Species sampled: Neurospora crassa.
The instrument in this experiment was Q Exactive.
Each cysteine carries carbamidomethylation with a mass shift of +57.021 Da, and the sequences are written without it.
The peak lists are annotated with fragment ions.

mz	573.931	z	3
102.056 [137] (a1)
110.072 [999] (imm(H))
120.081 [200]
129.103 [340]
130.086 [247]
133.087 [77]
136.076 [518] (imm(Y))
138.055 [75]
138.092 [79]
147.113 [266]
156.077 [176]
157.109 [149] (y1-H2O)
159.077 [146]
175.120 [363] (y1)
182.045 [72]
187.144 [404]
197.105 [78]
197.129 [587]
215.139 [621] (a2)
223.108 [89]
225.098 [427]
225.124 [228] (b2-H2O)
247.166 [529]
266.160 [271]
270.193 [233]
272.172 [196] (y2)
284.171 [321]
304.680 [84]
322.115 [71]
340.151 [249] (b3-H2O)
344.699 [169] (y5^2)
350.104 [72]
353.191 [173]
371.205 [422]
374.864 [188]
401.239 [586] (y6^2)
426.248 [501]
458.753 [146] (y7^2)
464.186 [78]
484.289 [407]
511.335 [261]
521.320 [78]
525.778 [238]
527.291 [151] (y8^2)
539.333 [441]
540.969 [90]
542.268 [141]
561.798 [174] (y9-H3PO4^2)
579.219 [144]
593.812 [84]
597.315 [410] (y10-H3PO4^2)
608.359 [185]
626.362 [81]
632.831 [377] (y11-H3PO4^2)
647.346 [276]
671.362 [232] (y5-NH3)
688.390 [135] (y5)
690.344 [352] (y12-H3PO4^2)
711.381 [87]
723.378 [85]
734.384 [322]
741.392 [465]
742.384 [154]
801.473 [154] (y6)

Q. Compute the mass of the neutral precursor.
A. Computed: 1718.771 Da. Method: (m/z − 1.00728) × 3.

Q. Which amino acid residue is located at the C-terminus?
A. Arginine, symbol R.

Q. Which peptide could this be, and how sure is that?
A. ELDAAS(ph)HDLPYRPR - 99%

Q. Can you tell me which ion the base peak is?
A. Assignment for m/z 110.072: imm(H), i.e. the immonium ion of histidine.

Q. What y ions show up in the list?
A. y1, y2, y5, y6, y7 and y8.